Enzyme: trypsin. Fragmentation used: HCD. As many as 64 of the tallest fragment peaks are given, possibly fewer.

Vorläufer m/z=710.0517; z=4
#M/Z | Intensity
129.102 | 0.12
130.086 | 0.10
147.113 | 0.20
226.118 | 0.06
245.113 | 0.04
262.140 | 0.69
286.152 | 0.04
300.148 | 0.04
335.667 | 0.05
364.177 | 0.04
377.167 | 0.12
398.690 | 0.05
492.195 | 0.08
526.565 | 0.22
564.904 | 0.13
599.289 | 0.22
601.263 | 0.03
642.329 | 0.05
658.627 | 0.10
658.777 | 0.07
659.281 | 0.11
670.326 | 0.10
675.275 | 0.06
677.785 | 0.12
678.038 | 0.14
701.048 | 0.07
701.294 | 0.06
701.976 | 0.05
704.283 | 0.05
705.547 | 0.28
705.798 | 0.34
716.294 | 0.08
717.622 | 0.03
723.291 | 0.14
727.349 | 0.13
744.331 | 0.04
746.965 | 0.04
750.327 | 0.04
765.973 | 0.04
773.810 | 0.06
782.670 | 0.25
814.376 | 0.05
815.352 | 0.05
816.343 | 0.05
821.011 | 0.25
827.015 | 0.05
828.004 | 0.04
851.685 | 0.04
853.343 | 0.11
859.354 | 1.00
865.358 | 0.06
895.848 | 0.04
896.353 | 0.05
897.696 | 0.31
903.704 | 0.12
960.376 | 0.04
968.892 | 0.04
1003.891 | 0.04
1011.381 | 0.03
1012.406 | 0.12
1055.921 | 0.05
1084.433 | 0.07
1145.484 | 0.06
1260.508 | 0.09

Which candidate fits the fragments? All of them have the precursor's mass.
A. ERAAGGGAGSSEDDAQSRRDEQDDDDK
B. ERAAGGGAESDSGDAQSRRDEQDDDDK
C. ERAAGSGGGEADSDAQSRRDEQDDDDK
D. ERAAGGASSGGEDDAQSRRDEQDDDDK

The answer is A, ERAAGGGAGSSEDDAQSRRDEQDDDDK. Looking at matched b and y ions, we get 31 for A, 24 for B, 16 for C and 18 for D.

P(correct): 0.99
Peak identities:
y1-H2O	129.10
y1-NH3	130.09
y1	147.11
y2-NH3	245.11
y2	262.14
b2	286.15
b7++	300.15
b8++	335.67
b9++	364.18
y3	377.17
b10-H2O++	398.69
y4	492.20
y13+++	526.57
y14+++	564.90
b7	599.29
a8	642.33
b20+++	658.63
b8	670.33
y17+++	675.28
y26++++	677.79
y26++++ isotope	678.04
y18+++	704.28
p-H2O++++	705.55
p-NH3++++	705.80
y19+++	723.29
b9	727.35
b22+++	744.33
y20+++	746.97
y21+++	765.97
b23+++	782.67
b10	814.38
b24+++	821.01
b25+++	859.35
y15-NH3++	895.85
y15-NH3++ isotope	896.35
b26+++	897.70
y16-NH3++	960.38
y16++	968.89
y17-NH3++	1003.89
y17++	1012.41
y18++	1055.92
y19++	1084.43
b13	1145.48
b14	1260.51